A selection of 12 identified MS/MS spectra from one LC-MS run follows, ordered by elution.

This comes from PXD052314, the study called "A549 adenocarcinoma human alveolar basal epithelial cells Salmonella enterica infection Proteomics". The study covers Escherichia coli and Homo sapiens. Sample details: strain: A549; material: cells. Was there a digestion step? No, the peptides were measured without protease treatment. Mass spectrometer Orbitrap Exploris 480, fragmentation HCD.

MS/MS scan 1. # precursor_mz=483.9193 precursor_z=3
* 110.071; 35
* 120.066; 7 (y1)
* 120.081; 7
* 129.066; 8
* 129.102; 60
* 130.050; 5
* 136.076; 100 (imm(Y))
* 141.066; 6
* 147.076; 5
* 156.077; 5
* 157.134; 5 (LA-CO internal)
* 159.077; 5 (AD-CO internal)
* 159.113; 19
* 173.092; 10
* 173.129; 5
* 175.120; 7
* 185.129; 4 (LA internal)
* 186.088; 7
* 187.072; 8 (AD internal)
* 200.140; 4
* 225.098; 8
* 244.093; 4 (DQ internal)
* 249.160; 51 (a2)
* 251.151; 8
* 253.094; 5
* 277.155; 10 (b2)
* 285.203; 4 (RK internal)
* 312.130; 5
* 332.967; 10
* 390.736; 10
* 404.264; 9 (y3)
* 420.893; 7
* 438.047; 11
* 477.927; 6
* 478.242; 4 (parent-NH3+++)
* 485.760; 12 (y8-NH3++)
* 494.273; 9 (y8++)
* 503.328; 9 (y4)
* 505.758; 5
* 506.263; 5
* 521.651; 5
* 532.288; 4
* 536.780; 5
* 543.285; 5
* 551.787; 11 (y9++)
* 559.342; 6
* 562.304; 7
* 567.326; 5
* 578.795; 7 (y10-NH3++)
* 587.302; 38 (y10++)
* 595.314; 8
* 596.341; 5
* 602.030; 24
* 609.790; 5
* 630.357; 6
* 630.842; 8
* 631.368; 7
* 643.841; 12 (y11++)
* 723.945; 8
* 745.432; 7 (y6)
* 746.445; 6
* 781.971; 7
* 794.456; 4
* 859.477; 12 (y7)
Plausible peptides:
1) YLADQNNQVRKT	99%
Mods: none
Chemical formula: C61H100N20O21

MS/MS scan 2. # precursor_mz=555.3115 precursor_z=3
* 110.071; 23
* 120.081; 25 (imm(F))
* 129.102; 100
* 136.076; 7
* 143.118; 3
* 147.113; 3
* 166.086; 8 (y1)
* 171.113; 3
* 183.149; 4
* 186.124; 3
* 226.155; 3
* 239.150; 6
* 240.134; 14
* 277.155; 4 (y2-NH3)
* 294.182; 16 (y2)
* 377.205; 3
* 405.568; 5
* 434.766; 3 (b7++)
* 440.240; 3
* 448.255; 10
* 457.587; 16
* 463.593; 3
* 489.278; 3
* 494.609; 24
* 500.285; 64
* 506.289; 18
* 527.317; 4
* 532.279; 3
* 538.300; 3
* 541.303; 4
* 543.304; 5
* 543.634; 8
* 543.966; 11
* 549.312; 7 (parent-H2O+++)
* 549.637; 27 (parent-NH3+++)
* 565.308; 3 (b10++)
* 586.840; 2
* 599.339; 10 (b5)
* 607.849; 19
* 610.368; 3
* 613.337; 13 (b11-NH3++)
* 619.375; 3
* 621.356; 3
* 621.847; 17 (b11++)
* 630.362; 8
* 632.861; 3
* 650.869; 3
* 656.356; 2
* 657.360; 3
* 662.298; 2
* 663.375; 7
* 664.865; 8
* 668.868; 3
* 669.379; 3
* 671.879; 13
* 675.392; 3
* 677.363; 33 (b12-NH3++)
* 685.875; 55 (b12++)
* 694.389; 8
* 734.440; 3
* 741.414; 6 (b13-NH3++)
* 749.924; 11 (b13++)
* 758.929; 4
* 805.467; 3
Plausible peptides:
1) SARQRLRCASIQKF	90%
Mods: none
Chemical formula: C70H122N26O19S

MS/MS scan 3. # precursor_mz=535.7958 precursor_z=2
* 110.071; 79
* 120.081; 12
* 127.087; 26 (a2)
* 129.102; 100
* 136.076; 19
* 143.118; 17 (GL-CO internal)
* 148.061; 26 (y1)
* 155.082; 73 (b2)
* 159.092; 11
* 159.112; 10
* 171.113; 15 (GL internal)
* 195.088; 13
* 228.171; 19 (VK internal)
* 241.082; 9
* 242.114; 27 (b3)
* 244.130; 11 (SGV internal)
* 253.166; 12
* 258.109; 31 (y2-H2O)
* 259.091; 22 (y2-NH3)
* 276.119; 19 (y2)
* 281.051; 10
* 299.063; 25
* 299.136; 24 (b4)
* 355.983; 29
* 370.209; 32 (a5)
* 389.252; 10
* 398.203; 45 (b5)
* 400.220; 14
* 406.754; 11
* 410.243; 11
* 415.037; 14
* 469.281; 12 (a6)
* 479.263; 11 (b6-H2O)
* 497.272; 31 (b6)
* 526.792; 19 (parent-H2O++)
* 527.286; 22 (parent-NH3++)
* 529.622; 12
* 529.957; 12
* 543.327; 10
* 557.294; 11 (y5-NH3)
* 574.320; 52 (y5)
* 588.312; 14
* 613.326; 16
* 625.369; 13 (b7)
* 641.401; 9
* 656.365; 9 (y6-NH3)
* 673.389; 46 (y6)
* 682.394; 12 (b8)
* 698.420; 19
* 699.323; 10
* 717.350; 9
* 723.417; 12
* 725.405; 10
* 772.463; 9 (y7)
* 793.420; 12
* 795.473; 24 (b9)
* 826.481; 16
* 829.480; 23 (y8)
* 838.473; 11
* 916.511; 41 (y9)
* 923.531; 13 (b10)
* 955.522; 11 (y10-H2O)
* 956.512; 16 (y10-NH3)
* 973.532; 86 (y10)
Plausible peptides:
1) PGSGVVKGLQE	99%
Mods: none
Chemical formula: C46H79N13O16

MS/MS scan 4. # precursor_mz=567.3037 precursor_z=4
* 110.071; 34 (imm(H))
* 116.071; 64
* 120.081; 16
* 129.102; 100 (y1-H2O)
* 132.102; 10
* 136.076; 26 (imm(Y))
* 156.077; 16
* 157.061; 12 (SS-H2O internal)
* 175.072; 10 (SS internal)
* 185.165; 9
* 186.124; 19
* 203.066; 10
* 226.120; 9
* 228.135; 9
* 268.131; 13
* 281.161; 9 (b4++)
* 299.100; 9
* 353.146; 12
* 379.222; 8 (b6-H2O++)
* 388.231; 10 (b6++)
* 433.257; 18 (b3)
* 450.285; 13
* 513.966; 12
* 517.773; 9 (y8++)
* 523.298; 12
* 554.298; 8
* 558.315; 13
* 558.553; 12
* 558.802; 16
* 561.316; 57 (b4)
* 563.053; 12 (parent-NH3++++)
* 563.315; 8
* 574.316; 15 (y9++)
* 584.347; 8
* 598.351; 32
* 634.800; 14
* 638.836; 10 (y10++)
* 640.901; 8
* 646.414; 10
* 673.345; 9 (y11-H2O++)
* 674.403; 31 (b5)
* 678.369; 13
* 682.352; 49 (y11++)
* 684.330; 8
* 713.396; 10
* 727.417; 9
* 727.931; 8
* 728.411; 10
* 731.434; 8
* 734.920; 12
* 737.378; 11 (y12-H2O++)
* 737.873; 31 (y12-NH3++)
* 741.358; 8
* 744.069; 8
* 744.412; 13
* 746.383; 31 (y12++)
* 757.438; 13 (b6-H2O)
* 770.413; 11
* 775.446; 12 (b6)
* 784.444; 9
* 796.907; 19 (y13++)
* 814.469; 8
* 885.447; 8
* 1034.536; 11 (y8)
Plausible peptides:
1) RYLQLTQSELSSYHRKEK	90%
Mods: none
Chemical formula: C99H160N30O31

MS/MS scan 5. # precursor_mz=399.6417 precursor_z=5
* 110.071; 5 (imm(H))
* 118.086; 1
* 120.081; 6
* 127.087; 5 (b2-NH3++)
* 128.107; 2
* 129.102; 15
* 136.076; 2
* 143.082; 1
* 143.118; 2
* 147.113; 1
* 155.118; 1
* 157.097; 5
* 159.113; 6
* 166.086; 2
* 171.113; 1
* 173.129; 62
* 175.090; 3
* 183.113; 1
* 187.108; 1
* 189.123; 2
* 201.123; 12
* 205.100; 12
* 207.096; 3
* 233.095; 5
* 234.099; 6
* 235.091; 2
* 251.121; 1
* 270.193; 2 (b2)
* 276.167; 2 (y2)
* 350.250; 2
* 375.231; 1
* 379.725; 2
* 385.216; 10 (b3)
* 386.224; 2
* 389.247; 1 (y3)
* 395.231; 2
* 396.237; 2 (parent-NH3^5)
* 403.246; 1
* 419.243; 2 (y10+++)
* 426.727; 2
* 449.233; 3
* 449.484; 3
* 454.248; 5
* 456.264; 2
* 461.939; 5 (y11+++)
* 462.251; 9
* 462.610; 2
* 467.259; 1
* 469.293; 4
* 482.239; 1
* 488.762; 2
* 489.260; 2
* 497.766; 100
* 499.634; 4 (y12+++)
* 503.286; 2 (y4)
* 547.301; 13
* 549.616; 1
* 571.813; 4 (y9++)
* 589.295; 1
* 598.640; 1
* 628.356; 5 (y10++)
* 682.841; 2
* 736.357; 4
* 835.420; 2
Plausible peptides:
1) RLDILKIHSRKMNLTR	90%
Mods: none
Chemical formula: C86H156N30O22S

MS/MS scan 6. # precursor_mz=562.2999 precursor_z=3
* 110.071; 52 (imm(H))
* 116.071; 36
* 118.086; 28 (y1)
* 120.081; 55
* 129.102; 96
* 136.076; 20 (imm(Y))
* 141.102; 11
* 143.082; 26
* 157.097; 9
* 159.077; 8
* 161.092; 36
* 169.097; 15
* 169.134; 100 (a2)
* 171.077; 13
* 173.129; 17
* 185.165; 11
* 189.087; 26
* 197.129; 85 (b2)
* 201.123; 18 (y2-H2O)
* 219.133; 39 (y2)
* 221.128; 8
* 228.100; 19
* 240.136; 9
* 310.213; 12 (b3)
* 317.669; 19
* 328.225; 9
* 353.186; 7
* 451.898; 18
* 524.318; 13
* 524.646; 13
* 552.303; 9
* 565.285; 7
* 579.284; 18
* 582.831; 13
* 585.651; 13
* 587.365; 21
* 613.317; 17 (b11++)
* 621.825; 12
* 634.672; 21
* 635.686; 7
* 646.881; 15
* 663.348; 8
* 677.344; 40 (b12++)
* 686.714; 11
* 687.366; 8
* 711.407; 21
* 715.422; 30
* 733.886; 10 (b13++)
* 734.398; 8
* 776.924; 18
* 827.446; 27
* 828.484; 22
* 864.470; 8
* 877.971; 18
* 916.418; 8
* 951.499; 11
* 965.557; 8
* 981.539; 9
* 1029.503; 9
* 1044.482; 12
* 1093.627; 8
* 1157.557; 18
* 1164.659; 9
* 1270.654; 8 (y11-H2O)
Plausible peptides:
1) PVISAEKAYHEQLTV	90%
Mods: none
Chemical formula: C76H121N19O24
Probably mixed in: STGVFTTMEKAGAHLQGGAKRV/4 at m/z 562.30, with b2 189.087, y6 587.365, y7 715.422, y11 1093.627, y12 1164.659

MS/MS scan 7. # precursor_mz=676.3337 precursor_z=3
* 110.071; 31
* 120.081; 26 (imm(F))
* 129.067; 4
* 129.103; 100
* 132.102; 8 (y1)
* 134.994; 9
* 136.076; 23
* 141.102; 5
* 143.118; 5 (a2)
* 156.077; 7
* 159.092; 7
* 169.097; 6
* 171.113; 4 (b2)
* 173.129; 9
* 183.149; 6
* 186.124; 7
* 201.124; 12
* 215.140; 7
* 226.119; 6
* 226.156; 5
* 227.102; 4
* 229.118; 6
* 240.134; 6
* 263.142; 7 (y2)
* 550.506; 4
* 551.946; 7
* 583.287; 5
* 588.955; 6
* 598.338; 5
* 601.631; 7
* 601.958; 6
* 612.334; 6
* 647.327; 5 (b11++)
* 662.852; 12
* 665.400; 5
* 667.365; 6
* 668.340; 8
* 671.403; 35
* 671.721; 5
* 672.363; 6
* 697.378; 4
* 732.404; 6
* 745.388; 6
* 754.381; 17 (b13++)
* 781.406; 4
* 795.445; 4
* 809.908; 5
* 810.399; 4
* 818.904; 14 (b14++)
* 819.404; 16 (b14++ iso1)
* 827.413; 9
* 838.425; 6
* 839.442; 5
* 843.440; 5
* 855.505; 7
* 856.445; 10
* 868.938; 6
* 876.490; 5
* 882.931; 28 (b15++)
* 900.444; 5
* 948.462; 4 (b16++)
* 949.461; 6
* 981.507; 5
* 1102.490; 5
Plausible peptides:
1) AVFRGRMSMKEVDEQML	90%
Mods: none
Chemical formula: C85H143N25O26S3

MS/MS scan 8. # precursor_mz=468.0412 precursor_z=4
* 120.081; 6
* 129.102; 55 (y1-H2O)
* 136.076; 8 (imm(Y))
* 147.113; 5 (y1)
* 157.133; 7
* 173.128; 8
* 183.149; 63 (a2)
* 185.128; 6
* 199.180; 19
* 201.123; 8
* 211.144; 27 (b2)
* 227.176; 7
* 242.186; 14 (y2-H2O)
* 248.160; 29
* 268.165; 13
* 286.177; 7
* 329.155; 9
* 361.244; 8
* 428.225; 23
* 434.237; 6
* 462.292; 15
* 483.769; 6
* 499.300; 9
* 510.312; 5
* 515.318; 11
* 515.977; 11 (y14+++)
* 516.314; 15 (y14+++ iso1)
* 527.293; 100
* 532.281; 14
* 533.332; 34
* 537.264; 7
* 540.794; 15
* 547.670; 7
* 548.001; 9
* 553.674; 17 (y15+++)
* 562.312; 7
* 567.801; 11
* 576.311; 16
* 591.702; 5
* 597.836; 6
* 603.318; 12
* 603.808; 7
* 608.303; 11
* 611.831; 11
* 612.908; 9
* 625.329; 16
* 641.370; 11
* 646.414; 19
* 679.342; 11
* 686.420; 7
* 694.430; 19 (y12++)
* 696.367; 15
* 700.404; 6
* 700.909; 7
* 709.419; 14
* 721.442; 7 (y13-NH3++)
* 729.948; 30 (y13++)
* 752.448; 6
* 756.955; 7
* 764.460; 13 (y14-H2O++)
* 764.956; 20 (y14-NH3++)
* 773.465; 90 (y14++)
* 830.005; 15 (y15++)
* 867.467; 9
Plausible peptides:
1) PLLSAYVGRLSARPKLK	90%
Mods: none
Chemical formula: C86H149N25O21

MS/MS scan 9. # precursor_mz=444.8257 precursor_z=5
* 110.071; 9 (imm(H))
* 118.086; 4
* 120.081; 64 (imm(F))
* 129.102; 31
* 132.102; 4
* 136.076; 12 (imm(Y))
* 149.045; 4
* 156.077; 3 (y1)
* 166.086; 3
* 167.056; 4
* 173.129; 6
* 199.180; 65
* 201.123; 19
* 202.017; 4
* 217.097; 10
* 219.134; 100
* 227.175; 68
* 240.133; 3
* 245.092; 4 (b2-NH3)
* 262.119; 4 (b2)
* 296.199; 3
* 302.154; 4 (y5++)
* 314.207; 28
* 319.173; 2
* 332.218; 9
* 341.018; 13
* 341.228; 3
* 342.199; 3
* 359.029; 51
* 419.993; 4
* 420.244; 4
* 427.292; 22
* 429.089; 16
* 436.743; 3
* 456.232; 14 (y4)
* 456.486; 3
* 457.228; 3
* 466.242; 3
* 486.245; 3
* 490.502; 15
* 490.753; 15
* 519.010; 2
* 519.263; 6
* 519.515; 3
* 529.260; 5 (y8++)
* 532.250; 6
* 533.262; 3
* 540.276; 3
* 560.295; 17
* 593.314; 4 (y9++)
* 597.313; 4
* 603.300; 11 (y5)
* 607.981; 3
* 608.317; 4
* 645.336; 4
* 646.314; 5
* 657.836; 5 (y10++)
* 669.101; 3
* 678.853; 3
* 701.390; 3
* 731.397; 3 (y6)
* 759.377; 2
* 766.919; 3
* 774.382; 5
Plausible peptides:
1) FNPRDYLEKYYKFGSRH	99%
Mods: none
Chemical formula: C104H146N28O27

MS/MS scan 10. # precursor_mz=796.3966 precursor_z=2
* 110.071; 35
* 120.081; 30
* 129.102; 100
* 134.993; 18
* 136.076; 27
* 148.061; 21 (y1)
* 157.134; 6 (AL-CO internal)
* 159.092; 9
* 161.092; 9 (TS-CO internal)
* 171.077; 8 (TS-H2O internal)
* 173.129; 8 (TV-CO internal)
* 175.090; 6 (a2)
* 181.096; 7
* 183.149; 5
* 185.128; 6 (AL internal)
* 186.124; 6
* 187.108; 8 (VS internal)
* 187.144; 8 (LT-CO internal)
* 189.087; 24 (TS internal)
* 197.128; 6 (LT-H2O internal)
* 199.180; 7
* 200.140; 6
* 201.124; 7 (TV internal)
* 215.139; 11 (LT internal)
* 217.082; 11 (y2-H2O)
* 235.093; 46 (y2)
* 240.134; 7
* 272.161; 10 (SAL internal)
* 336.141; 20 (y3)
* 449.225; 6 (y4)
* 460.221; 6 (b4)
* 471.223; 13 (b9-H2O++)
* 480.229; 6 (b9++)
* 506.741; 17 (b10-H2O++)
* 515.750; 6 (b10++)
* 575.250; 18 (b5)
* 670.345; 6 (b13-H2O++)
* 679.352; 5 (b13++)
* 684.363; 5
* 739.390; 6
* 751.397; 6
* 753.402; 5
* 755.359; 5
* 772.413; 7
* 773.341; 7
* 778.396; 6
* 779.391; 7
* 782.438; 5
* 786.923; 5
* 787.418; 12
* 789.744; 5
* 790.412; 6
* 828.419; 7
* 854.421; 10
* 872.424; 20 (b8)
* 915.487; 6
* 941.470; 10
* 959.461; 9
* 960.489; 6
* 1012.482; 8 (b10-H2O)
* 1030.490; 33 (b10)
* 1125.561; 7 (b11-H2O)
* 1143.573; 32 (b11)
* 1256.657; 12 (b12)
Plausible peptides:
1) AMKEDPTVSALLTSE	99%
Mods: none
Chemical formula: C67H114N16O26S

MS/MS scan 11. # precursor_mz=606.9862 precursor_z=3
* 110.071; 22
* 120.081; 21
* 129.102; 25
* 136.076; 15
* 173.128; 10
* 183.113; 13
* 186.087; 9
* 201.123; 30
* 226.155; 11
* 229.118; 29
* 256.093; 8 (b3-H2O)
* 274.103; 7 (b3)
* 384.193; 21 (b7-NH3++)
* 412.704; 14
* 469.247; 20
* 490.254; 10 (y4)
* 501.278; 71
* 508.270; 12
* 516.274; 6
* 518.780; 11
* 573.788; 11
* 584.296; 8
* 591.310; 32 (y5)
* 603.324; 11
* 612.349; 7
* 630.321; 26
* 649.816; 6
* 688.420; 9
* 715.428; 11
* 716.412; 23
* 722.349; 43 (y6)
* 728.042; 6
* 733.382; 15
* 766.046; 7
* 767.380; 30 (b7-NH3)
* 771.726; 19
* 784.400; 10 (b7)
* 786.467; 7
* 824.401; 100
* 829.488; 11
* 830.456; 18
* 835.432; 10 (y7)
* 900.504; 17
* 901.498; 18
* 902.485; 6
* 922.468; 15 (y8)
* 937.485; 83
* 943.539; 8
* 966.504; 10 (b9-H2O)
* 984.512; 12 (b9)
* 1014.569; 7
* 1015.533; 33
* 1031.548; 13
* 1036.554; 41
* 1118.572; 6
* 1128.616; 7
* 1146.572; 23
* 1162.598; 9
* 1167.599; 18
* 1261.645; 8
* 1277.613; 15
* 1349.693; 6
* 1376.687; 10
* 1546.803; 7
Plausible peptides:
1) GTDVPKWISIMTERSV	90%
Mods: none
Chemical formula: C80H131N21O25S
Probably mixed in: IDAFRLINANMMVLGHEPRQT/4 at m/z 607.32, with b2 229.118, y4 501.278, b5 603.324, y5 630.321, b6 716.412, y7 824.401, b7 829.488, y8 937.485, b8 943.539, b9 1014.569, y9 1036.554, b10 1128.616, y10 1167.599

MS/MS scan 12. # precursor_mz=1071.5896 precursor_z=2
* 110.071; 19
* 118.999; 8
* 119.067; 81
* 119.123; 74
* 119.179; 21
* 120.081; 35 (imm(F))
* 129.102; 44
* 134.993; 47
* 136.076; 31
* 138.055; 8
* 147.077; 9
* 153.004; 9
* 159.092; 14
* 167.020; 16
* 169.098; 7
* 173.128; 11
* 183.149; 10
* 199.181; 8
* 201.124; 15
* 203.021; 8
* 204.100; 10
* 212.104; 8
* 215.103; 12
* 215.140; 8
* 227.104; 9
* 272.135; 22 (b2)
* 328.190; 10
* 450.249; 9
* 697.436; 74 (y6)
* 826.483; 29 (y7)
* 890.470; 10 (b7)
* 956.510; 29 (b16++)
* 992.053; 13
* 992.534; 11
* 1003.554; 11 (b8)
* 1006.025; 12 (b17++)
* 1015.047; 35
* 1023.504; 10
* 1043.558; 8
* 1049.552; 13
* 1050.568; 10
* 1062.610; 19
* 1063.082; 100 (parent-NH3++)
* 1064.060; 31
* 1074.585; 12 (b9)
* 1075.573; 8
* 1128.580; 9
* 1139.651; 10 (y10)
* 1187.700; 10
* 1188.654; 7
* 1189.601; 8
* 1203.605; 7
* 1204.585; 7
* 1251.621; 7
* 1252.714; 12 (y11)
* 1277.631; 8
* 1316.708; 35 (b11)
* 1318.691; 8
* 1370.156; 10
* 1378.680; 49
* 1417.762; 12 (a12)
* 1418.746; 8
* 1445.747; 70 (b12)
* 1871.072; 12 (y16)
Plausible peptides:
1) RDMLFQVLALEEPNVRVL	90%
Mods: none
Chemical formula: C96H160N26O27S